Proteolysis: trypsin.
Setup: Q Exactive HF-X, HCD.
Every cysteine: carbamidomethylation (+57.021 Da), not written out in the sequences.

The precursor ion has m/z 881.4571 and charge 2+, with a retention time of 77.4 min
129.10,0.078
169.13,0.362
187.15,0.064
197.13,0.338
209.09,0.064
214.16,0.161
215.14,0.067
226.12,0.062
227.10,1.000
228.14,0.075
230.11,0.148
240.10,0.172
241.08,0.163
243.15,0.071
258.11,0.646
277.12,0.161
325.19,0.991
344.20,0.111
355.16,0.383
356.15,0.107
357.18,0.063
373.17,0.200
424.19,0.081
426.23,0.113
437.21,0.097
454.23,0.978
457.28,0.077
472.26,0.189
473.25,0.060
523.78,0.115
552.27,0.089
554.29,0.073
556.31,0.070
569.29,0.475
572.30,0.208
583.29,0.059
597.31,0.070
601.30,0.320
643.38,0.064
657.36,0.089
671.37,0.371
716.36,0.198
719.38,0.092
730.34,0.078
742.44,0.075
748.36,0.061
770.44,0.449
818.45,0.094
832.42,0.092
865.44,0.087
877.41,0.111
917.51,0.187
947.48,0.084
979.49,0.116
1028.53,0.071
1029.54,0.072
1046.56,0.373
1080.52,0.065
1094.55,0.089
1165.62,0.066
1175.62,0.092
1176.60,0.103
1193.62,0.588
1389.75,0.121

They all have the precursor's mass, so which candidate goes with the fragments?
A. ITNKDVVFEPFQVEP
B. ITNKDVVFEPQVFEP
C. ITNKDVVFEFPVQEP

Which one? C, ITNKDVVFEFPVQEP.

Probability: 99%
Annotation:
187.15,a(2)
197.13,b(2)-H2O
215.14,b(2)
227.10,y(2)-H2O
228.14,internal-VQ
230.11,internal-QE-CO
240.10,internal-QE-H2O
243.15,internal-NK
258.11,internal-QE
277.12,internal-FE
325.19,internal-PVQ
344.20,internal-FPV
355.16,y(3)-H2O
357.18,internal-VQE
373.17,y(3)
424.19,internal-FEF
454.23,y(4)-H2O
457.28,b(4)
472.26,internal-FPVQ
523.78,b(9) 2+
552.27,y(5)-NH3
554.29,b(5)-H2O
569.29,y(5)
572.30,b(5)
597.31,b(10) 2+
643.38,a(6)
671.37,b(6)
716.36,y(6)
742.44,a(7)
770.44,b(7)
917.51,b(8)
1029.54,b(9)-NH3
1046.56,b(9)
1165.62,a(10)
1175.62,b(10)-H2O
1176.60,b(10)-NH3
1193.62,b(10)
1389.75,b(12)